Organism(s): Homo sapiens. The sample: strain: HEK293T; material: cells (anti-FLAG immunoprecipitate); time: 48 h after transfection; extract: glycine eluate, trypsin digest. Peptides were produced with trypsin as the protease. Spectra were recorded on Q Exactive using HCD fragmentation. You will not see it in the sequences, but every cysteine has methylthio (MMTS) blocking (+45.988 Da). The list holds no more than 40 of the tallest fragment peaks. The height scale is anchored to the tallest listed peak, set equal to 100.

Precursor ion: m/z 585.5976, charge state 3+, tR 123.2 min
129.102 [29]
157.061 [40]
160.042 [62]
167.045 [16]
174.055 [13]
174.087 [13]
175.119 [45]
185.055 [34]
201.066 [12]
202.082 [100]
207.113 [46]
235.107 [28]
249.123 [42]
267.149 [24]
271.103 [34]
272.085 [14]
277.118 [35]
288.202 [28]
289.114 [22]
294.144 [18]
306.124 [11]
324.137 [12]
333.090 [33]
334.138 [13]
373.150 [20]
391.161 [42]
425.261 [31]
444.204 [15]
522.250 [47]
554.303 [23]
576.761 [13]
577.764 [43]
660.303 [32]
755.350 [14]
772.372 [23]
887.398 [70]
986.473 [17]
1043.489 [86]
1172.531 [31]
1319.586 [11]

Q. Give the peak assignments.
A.
mz,ion
174.087,a2
175.119,y1
185.055,b2-17
202.082,b2
207.113,internal-SF-28
235.107,internal-SF
249.123,internal-FE-28
271.103,b3-18
272.085,b3-17
277.118,internal-FE
288.202,y2
289.114,b3
334.138,internal-FEG
425.261,y3
444.204,y6^2
522.250,y8^2
554.303,y4
577.764,y9-18^2
660.303,y10^2
755.350,y5-17
772.372,y5
887.398,y6
986.473,y7
1043.489,y8
1172.531,y9

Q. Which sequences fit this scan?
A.
1) SNSFFEGVDW(diox)EHIR (confidence 90%)

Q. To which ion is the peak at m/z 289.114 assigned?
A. At m/z 289.114: b3, corresponding to the first 3 residues (SNS), charge 1+.

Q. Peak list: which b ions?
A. b2 and b3.

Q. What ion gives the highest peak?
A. The signal at m/z 202.082 is annotated b2: the first 2 residues (SN), charge 1+.